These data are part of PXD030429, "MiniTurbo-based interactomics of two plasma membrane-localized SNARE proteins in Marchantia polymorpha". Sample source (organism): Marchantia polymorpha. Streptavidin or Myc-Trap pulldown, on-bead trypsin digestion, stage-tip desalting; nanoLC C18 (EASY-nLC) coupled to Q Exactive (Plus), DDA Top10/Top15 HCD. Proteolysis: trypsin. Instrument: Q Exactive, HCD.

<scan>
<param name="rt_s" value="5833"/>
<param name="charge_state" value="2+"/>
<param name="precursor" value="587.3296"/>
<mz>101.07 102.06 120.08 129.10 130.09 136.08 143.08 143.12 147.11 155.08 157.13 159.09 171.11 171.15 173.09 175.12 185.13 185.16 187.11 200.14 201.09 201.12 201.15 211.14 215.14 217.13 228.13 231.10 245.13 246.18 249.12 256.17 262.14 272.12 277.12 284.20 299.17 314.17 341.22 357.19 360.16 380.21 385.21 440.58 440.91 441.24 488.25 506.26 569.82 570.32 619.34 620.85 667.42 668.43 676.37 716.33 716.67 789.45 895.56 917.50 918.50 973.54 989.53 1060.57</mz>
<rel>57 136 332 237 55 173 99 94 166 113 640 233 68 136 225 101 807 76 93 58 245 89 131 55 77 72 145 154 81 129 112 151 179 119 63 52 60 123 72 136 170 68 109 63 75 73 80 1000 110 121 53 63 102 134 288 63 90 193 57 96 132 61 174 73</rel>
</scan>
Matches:
1. LAAELGIPFDK, firm
Modifications: none; Molecular formula: C55H88N12O16; Calculated mass: 1172.6441 Da; Mass error: +0.4 ppm; Matched intensity: 65%; Backbone bonds with an ion: 9 of 10; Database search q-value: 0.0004; Species: Marchantia polymorpha; Measured neutral mass: 1172.645 Da; Order taken from the database: P8-F9
Ion assignments:
| m/z | ion |
|---|---|
| 102.06 | immonium E |
| 120.08 | immonium F |
| 129.10 | y1-H2O |
| 130.09 | y1-NH3 |
| 143.08 | internal-AA |
| 143.12 | internal-LG-CO |
| 147.11 | y1 |
| 157.13 | a2 |
| 171.11 | internal-LG |
| 173.09 | internal-AE-CO |
| 185.13 | b2 |
| 201.09 | internal-AE |
| 211.14 | internal-IP |
| 217.13 | internal-PF-CO |
| 245.13 | internal-PF |
| 256.17 | b3 |
| 262.14 | y2 |
| 272.12 | internal-AAE |
| 284.20 | internal-LGI |
| 314.17 | internal-AEL |
| 360.16 | internal-PFD |
| 385.21 | b4 |
| 488.25 | y4-H2O |
| 506.26 | y4 |
| 619.34 | y5 |
| 676.37 | y6 |
| 789.45 | y7 |
| 918.50 | y8 |
| 989.53 | y9 |
| 1060.57 | y10 |